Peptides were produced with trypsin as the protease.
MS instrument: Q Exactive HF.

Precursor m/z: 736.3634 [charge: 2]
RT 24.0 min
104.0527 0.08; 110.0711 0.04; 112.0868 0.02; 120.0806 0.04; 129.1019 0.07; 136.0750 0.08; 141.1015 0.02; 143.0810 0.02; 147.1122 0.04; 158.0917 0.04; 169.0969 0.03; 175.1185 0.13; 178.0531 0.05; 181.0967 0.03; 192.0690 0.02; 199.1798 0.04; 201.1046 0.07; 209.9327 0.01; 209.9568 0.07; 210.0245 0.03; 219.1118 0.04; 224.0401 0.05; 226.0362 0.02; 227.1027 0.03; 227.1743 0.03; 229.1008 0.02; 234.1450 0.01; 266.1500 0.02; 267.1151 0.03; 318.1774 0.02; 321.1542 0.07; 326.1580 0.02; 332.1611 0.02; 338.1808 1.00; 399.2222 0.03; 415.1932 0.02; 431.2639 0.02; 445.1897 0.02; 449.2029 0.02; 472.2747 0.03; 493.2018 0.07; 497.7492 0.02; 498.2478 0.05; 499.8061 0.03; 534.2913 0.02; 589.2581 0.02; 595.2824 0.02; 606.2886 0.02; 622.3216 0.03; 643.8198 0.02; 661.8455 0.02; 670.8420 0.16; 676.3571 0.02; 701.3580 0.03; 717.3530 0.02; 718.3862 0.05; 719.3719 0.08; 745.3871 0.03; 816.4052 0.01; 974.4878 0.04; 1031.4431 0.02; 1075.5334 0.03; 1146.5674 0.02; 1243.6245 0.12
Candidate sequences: {"MPPATGTAGQELGNK": "99%"}
Modified residues: none
Chemical formula: C61H102N18O22S
Calculated mass: 1470.7137 Da
Mass error: -1.0 ppm
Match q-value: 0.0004
Order not shown by the fragments: G6-T7, G9-E11, G13-N14
What each peak is: immonium M at 104.05, y1-H2O at 129.10, y1 at 147.11, a2 at 201.10, b2 at 229.10, internal-PPA at 266.15, y3 at 318.18, b3 at 326.16, y4 at 431.26, b5 at 498.25, y13++ at 622.32, y14-H2O++ at 661.85, y14++ at 670.84, y7 at 745.39, y8 at 816.41, y10 at 974.49, y11 at 1075.53, y12 at 1146.57, y13 at 1243.62